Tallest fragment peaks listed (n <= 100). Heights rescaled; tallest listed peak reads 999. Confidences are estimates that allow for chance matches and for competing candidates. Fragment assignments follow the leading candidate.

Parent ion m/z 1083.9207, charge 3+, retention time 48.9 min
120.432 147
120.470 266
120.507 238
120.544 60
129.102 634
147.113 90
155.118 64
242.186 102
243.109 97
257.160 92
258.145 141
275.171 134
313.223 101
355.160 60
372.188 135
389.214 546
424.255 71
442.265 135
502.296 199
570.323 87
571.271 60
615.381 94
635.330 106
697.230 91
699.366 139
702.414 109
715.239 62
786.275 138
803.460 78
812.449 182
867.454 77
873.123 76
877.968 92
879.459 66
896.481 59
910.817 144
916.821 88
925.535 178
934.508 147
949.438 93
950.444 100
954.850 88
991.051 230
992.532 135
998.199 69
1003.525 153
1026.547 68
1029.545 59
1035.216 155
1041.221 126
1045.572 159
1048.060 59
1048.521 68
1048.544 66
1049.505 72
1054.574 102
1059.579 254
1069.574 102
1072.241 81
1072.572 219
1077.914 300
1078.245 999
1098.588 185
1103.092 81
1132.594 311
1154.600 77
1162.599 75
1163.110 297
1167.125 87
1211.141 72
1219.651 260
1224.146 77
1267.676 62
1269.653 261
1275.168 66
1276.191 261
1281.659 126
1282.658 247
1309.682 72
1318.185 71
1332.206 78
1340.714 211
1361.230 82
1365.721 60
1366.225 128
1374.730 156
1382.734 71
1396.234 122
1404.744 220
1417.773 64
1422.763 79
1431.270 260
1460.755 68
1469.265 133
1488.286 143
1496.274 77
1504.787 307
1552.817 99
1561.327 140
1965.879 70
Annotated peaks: 147.113 (y1 +K) | 275.171 (y2 +Q) | 389.214 (y3 +N) | 502.296 (y4 +I) | 615.381 (y5 +L) | 702.414 (y6 +S) | 803.460 (y7 +T) | 1132.594 (y10 +SQN) | 1269.653 (y11 +H) | 635.330 (y11^2) | 1382.734 (y12 +L) | 1048.060 (y18^2) | 1098.588 (y19^2 +T) | 1163.110 (y20^2 +E) | 1219.651 (y21^2 +I) | 1276.191 (y22^2 +L) | 1340.714 (y23^2 +E) | 1404.744 (y24^2 +Q) | 1469.265 (y25^2 +E) | 1504.787 (y26^2 +A) | 1003.525 (y26^3) | 1561.327 (y27^2 +L) | 1041.221 (y27^3) | 242.186 (b2 +KL) | 313.223 (b3 +A) | 442.265 (b4 +E) | 570.323 (b5 +Q) | 699.366 (b6 +E) | 812.449 (b7 +L) | 925.535 (b8 +I) | 1054.574 (b9 +E) | 877.968 (b15^2) | 934.508 (b16^2 +L) | 991.051 (b17^2 +L) | 1059.579 (b18^2 +H) | 1103.092 (b19^2 +S) | 1167.125 (b20^2 +Q) | 1224.146 (b21^2 +N) | 1318.185 (b23^2 +TS) | 1374.730 (b24^2 +L) | 1431.270 (b25^2 +I) | 1488.286 (b26^2 +N) | 129.102 (y1-18) | 257.160 (y2-18) | 258.145 (y2-17) | 372.188 (y3-17) | 1365.721 (y12-17) | 1154.600 (y20-17^2) | 1211.141 (y21-17^2) | 1267.676 (y22-17^2) | 1332.206 (y23-17^2) | 1396.234 (y24-17^2) | 1460.755 (y25-17^2) | 1496.274 (y26-17^2) | 1552.817 (y27-17^2) | 424.255 (b4-18) | 1309.682 (b23-17^2) | 1366.225 (b24-17^2) | 1422.763 (b25-17^2) | 1077.914 (prec-18^3) | 1078.245 (prec-17^3) | 243.109 (int. QN)
Ranked matches:
* KLAEQELIETSERVQLLHSQNTSLINQK | confident
Modified residues: none | Calculated monoisotopic mass: 3248.7365 Da | Precursor mass error: +1.2 ppm | Matched intensity: 72% | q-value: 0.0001 | Neutral mass: 3248.740 Da

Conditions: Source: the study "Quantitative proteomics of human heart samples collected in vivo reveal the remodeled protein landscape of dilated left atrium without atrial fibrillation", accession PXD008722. The sample comes from Homo sapiens. The sample: material: right atrium biopsy; clinical group: mitral valve regurgitation; fraction: 12. The sample was digested using trypsin. Fragmentation by HCD; spectra measured on Q Exactive.